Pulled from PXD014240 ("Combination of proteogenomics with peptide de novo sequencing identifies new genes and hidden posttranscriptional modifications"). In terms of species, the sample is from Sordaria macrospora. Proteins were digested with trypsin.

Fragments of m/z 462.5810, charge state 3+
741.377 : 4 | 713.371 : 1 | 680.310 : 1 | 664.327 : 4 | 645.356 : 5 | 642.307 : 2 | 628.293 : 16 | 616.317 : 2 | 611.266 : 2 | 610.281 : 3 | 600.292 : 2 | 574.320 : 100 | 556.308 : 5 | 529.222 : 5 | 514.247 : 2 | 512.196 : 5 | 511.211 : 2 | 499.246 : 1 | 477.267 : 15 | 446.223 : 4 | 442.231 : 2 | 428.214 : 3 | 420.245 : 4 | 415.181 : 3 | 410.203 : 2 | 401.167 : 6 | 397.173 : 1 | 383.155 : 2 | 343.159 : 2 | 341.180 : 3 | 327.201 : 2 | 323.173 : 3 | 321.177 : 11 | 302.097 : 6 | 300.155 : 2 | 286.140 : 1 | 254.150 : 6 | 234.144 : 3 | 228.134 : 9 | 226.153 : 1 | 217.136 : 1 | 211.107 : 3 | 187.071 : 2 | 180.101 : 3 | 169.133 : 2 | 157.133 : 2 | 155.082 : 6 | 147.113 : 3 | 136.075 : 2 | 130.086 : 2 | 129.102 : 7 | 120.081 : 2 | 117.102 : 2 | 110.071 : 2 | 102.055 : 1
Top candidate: VQVDGELAPGVSSK (almost certain, 99%)
PTMs: none; Monoisotopic mass: 1384.7198 Da; Mass error: +1.0 ppm; Stretches of unproven order: V1-Q2
Ions assigned: 574.320 (y6); 628.293 (b6); 477.267 (y5); 321.177 (y3); 228.134 (b2); 129.102 (y1-18); 302.097 (internal-DGE); 155.082 (internal-PG); 254.150 (internal-PGV); 401.167 (internal-VDGE); 645.356 (y7); 556.308 (y6-18); 420.245 (y4); 741.377 (b7); 147.113 (y1); 415.181 (internal-DGEL); 341.180 (internal-PGVS); 234.144 (y2); 610.281 (b6-18); 211.107 (b2-17); 428.214 (internal-PGVSS); 327.201 (b3); 300.155 (internal-GEL); 130.086 (y1-17); 187.071 (internal-GE); 442.231 (b4); 343.159 (internal-QVD); 611.266 (b6-17); 102.055 (immonium E); 499.246 (b5)